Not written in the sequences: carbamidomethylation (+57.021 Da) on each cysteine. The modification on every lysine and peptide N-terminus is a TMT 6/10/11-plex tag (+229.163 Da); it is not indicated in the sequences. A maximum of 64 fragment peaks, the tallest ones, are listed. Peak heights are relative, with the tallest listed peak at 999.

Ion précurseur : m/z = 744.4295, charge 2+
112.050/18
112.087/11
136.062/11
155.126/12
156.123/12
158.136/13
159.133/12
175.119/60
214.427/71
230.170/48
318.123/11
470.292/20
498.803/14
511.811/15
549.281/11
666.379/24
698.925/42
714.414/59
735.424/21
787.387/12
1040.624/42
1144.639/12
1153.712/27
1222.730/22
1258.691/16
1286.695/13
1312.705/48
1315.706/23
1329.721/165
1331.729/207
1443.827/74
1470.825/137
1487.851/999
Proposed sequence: NKTHTLCR
Match confidence: probable
Elemental formula: C57[13C]8H112N18[15N]2O17S
Protein's organism: Homo sapiens
Neutral mass: 1486.844 Da
Fragment matches: 112.087 (imm(R-NH3)); 175.119 (y1); 230.170 (whole tag); 318.123 (y2-NH3); 470.292 (b4^2); 511.811 (b5-H2O^2); 549.281 (y4); 735.424 (precursor-H2O^2); 787.387 (y6); 1040.624 (b5); 1144.639 (y7); 1153.712 (b6); 1487.851 (precursor)

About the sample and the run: The sample is from Homo sapiens. Conditions of this sample: material: esophageal biopsy; multiplexed: Barrett's esophagus, paired adjacent normal and non-Barrett's control biopsies. Proteins were subjected to digestion with trypsin. These spectra were measured on Q Exactive HF-X. Charge deconvolution was applied to those fragments whose charge was readable.